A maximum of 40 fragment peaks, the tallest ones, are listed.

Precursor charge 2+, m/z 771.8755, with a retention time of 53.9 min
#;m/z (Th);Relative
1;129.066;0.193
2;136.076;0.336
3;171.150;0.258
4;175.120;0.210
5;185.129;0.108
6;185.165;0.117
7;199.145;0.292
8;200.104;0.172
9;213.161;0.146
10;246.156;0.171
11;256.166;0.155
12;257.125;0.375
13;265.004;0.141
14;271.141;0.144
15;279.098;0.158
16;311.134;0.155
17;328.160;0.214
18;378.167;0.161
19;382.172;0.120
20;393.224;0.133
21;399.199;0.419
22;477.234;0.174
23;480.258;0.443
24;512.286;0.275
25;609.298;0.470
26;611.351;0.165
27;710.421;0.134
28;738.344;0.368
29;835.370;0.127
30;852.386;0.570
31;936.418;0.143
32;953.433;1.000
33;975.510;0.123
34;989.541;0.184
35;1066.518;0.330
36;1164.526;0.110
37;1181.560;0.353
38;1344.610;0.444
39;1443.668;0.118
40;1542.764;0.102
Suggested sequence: VVYDITNEESFAR 99%
Precursor mass error: +0.2 ppm | Protein's organism: Homo sapiens | Neutral mass: 1541.736 Da | Order not fixed by the main ion series: Y3-D4
Fragment assignments: 175.120 [y1], 246.156 [y2], 393.224 [y3], 480.258 [y4], 609.298 [y5], 738.344 [y6], 852.386 [y7], 953.433 [y8], 1066.518 [y9], 1344.610 [y11], 1443.668 [y12], 199.145 [b2], 477.234 [b4], 936.418 [y8-NH3], 1164.526 [y10-NH3], 171.150 [a2], 279.098 [int. YD], 378.167 [int. VYD], 136.076 [Y immonium]

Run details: This sample is of Homo sapiens origin. Fragmentation method: HCD.